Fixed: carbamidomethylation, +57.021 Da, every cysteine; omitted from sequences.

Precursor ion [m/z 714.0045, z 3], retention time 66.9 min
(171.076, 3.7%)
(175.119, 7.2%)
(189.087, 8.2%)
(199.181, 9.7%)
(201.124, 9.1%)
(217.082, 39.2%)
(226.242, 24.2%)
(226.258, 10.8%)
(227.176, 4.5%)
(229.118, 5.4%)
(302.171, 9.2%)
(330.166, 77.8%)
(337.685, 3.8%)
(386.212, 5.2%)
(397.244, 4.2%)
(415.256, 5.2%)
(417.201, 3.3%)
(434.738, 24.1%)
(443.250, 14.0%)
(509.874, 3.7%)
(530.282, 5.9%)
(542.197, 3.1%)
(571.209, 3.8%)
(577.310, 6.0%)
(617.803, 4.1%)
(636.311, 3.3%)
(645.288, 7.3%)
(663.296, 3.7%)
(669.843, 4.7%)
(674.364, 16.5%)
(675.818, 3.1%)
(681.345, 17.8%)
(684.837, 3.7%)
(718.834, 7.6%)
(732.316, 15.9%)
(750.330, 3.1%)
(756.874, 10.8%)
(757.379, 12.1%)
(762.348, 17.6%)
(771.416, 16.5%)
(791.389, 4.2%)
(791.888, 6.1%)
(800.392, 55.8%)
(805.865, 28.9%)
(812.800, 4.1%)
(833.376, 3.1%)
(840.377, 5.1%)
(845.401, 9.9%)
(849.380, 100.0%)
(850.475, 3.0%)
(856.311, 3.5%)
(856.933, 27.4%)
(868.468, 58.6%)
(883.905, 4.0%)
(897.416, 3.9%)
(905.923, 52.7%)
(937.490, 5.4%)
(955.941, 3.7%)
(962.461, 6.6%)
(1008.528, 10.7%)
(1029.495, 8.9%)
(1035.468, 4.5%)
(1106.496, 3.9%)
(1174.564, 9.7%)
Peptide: TDIISSSSDKAS(ph)PPPPSAFR
Assignment confidence: 0.99
Other contenders: -
Elemental formula: C89H143N24O35P | Intensity explained: 84% | Bond coverage: 14 of 19 | Neutral mass: 2138.992 Da
Assignments: {"849.38": "y16++", "330.17": "b3+", "868.47": "y8+", "800.39": "y16-H3PO4++", "905.92": "y17++", "217.08": "b2+", "805.87": "y15++", "856.93": "y17-H3PO4++", "434.74": "y8++", "681.35": "precursor-H3PO4+++", "762.35": "y14++", "771.42": "y7+", "674.36": "y6+", "443.25": "b4+", "757.38": "y15-H3PO4++ isotope", "756.87": "y15-H3PO4++", "1008.53": "y10-H3PO4+", "1174.56": "b12-H3PO4+", "199.18": "int II-CO", "302.17": "a3+", "201.12": "int IS", "189.09": "a2+", "718.83": "y13++", "175.12": "y1+", "962.46": "y18++", "577.31": "y5+", "530.28": "b5+", "937.49": "y9-H3PO4+", "229.12": "int DI", "386.21": "y7++", "415.26": "a4+", "840.38": "y16-H2O++", "669.84": "y13-H3PO4++", "227.18": "int II", "1035.47": "y9+", "617.80": "y11++", "897.42": "y17-NH3++", "1106.50": "y10+", "337.69": "y6++", "684.84": "b14-H3PO4++", "636.31": "b13-H3PO4++"}

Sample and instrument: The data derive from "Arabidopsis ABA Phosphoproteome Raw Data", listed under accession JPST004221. The sample was taken from Arabidopsis thaliana. Proteins were subjected to digestion with trypsin. Spectra were acquired by HCD fragmentation; the instrument was Q Exactive.